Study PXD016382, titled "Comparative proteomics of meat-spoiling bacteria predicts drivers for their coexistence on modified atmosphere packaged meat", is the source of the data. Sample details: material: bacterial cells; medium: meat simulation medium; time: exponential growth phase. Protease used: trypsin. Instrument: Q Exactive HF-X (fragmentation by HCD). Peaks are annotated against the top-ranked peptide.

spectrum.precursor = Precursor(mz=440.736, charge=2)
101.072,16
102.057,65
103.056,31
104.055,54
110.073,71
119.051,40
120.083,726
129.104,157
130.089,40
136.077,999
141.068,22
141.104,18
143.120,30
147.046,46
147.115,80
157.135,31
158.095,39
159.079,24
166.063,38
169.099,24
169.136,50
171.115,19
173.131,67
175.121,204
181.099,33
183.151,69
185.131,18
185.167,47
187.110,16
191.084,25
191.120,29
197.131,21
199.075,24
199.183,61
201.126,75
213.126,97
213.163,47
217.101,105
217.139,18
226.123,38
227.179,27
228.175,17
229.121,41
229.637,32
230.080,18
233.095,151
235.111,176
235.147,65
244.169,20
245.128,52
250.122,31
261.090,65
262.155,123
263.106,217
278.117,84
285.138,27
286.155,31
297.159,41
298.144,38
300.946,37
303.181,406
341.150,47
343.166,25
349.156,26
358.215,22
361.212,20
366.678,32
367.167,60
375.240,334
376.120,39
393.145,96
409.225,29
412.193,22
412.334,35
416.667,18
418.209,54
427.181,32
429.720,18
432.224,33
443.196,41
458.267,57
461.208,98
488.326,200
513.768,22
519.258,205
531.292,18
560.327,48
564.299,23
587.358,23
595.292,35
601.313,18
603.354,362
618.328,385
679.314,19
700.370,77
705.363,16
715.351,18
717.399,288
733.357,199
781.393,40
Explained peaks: {"y1+": 175.121, "y2+": 262.155, "y3+": 375.240, "y4+": 488.326, "y5+": 603.354, "y6+": 717.399, "b2+": 278.117, "b3+": 393.145, "y1-NH3+": 158.095, "y2-NH3+": 245.128, "y3-NH3+": 358.215, "y6-NH3+": 700.370, "b2-NH3+": 261.090, "b3-NH3+": 376.120, "a2+": 250.122, "precursor-NH3++": 432.224, "NDI internal": 343.166, "imm. Y": 136.077}
Proposed peptide: YNDIISR - very high
Formula: C38H61N11O13; Explained intensity: 36%; Backbone bonds with an ion: 6 of 6; Order not shown by the fragments: none